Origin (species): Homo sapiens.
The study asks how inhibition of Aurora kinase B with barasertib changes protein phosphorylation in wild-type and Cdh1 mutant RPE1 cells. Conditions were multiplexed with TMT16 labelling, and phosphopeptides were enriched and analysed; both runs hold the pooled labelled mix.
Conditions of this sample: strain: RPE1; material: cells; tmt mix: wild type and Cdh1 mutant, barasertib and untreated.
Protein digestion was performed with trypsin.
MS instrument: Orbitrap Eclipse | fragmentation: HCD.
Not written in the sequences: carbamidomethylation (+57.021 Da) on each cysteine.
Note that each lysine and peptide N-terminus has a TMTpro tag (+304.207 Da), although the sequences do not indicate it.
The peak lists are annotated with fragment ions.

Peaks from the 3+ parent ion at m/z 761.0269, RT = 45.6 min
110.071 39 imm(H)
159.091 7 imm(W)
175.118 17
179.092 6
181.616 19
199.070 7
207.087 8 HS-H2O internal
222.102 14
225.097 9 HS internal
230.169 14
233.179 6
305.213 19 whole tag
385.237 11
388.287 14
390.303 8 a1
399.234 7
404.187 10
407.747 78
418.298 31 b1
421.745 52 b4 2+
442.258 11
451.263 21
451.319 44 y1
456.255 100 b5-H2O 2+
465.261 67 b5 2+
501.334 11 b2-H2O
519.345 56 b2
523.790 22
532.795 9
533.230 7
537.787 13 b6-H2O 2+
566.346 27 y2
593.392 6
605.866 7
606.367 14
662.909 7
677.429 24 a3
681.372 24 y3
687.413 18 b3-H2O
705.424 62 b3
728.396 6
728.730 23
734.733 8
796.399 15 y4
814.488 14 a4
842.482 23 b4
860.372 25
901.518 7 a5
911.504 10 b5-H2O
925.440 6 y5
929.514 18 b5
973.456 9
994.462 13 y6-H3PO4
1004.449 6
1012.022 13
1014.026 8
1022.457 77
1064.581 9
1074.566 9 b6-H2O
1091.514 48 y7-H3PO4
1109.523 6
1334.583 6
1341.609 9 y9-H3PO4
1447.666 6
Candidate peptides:
1. LTWHSYPS(+79.97)EDDDK [leaning, 70%]
2. LTWHS(+79.97)YPSEDDDK [doubtful, 25%]
The doubt is over which residue is modified.
From protein: Chromobox protein homolog 1 (CBX1, P83916)
Residues: 168-180
Neutral mass: 2280.059 Da